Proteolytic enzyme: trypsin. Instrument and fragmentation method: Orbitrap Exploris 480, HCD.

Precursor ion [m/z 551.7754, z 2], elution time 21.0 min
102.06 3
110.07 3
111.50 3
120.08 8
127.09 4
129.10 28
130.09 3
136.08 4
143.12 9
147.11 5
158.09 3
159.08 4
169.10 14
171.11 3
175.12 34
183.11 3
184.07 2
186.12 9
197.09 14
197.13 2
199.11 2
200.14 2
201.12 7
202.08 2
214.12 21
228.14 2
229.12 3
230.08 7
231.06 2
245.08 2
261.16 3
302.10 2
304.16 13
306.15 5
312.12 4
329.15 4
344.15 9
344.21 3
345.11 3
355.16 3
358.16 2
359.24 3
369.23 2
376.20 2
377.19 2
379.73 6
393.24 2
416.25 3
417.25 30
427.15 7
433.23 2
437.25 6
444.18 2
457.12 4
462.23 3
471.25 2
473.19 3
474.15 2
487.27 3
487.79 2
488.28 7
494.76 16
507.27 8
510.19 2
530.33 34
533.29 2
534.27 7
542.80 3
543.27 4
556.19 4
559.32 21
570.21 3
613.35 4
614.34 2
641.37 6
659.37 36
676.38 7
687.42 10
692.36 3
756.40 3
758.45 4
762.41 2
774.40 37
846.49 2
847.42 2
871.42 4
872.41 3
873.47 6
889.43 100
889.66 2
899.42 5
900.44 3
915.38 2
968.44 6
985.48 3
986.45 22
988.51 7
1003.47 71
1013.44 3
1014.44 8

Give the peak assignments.
889.43: y(7), 1003.47: y(8), 774.40: y(6), 659.37: y(5), 530.33: y(4), 175.12: y(1), 417.25: y(3), 986.45: y(8)-17, 214.12: b(2), 197.09: b(2)-17, 304.16: y(2), 186.12: a(2), 230.08: ND internal, 427.15: b(4)-17, 641.37: y(5)-18, 871.42: y(7)-18, 329.15: b(3), 312.12: b(3)-17, 556.19: b(5)-17, 543.27: precursor-17^2+, 345.11: NDD internal, 872.41: y(7)-17, 756.40: y(6)-18, 102.06: immonium E, 473.19: DDEL internal, 158.09: y(1)-17, 474.15: NDDE internal, 202.08: ND-28 internal, 358.16: DEL internal, 231.06: DD internal, 471.25: DELL internal, 245.08: DE internal, 444.18: b(4)

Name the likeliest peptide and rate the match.
VNDDELLER
How sure: 99%

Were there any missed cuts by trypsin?
None present.

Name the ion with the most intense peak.
The peak at m/z 889.43 is assigned to y(7), which represents the last 7 residues (DDELLER), charge 1+.

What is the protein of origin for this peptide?
Uncharacterized protein (C3Y92_10690, A0A4P6HKB6, Solidesulfovibrio carbinolicus), residues 2 to 10.

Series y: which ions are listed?
y1, y2, y3, y4, y5, y6, y7 and y8.